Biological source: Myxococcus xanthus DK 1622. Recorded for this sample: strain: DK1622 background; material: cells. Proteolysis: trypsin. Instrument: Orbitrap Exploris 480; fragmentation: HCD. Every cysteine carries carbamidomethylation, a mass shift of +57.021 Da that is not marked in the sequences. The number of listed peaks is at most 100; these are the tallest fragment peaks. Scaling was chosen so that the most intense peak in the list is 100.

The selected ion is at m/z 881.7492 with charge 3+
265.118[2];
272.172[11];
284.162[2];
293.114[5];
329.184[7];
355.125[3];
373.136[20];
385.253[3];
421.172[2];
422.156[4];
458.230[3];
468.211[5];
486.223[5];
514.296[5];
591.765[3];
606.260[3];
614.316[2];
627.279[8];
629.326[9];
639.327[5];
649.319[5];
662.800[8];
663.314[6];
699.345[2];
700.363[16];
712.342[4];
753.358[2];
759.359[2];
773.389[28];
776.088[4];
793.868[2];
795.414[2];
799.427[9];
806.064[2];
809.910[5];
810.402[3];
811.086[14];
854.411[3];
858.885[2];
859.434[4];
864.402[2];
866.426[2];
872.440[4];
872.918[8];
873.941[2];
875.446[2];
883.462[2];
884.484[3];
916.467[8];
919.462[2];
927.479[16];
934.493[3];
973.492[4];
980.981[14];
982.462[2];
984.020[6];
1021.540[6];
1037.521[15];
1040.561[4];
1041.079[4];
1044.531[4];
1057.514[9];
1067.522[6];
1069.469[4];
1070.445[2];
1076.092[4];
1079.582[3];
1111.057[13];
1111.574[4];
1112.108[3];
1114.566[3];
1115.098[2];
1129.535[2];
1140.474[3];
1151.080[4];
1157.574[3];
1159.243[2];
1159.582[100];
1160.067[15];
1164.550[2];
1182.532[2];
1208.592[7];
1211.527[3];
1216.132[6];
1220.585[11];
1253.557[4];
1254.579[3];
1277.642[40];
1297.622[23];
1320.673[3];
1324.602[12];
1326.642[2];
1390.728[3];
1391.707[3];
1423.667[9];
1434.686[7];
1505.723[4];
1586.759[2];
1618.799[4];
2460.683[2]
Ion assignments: y2 = 272.172, y3 = 385.253, y4 = 514.296, b11++ = 591.765, b12++ = 627.279, y5 = 629.326, b13++ = 662.800, y6 = 700.363, b14++ = 712.342, b15++ = 793.868, y7 = 799.427, y9 = 1057.514, b11 = 1182.532, y10 = 1220.585, b12 = 1253.557, b13 = 1324.602, b14 = 1423.667, b15 = 1586.759
Plausible peptides:
  LADETGSHEELAAVYEEVADELPR [0.90]
Formula: C113H175N29O44; Precursor mass error: -3.4 ppm; Intensity explained: 19%; Bond coverage: 11 of 23; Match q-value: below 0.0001; Protein match: Adventurous gliding motility protein AgmK (agmK, Q1D2V1); Position in protein: 2570-2593; Residues whose order the peaks leave open: L1-L11, P23-R24